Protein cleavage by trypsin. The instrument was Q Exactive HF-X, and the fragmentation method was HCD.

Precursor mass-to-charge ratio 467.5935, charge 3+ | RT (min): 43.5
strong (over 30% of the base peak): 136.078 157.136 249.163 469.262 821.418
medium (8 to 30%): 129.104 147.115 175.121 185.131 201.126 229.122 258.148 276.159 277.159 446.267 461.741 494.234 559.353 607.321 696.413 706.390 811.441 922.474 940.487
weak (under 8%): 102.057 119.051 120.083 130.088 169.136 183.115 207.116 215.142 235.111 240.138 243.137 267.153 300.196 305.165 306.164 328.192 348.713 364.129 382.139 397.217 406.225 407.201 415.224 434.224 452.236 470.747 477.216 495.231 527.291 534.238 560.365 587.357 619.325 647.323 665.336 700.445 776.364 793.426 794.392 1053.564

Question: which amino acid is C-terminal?
That is lysine (K).

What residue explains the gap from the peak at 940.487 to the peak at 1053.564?
The two peaks differ by 113.077; this matches leucine or isoleucine (L/I), residue mass 113.084.

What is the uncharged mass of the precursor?
1399.759 Da, from (m/z − 1.00728) × 3.

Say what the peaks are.
ion	m/z
y1	147.12
y2	276.16
y4	446.27
y5	559.35
y6	696.41
y6++	348.71
y7	811.44
y7++	406.23
y8	940.49
y8++	470.75
y9	1053.56
y9++	527.29
b2	185.13
y1-H2O	129.10
y1-NH3	130.09
y2-H2O	258.15
y7-H2O	793.43
y7-H2O++	397.22
y8-H2O	922.47
y8-H2O++	461.74
a2	157.14
int IE-CO	215.14
int IE	243.14
int LY-CO	249.16
int LY	277.16
int EN[+0.9840]H-H2O	364.13
int EN[+0.9840]H	382.14
Imm-E	102.06
Imm-Y	136.08

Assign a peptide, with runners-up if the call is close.
ALYIEN[+0.9840]HLGIEK - 99%

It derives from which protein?
TetR/AcrR family transcriptional regulator (CKN69_01895, A0A2R7ZYW9, Carnobacterium divergens), residues 100 to 111 (shared; other genes: 2).